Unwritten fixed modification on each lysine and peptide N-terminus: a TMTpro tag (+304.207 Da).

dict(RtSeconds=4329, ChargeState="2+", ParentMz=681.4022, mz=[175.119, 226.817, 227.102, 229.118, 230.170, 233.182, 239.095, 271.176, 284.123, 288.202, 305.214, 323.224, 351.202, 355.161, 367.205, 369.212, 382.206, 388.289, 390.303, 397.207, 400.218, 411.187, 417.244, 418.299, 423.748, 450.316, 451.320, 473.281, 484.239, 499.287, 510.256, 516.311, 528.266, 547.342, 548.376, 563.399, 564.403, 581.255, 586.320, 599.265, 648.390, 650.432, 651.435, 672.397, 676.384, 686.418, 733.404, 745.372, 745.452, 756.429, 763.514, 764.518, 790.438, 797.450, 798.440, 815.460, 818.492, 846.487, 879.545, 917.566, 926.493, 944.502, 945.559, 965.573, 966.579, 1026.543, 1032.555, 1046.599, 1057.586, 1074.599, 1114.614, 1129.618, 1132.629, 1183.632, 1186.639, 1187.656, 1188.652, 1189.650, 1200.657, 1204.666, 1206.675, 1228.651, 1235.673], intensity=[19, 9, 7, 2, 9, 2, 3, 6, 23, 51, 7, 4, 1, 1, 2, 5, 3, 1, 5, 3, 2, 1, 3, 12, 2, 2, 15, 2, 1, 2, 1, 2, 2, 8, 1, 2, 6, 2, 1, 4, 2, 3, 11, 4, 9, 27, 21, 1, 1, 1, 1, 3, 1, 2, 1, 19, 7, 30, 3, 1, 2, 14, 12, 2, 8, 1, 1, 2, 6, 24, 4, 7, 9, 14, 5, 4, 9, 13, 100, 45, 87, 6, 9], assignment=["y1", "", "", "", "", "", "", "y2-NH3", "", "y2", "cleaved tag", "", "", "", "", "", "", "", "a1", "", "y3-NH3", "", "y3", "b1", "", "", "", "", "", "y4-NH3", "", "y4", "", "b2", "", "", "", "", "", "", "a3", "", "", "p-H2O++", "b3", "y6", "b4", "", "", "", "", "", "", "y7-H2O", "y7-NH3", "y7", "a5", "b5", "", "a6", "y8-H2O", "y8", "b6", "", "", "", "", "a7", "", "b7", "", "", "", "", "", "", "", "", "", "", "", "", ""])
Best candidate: LEEGLVELR
Probability: 99%
Formula: C54[13C]7H105N13[15N]2O19
Precursor mass error: +0.9 ppm
Explained intensity: 38%
Order not fixed by the main ion series: none

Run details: Digestion protease: trypsin. Note that the instrument was Orbitrap Fusion Lumos.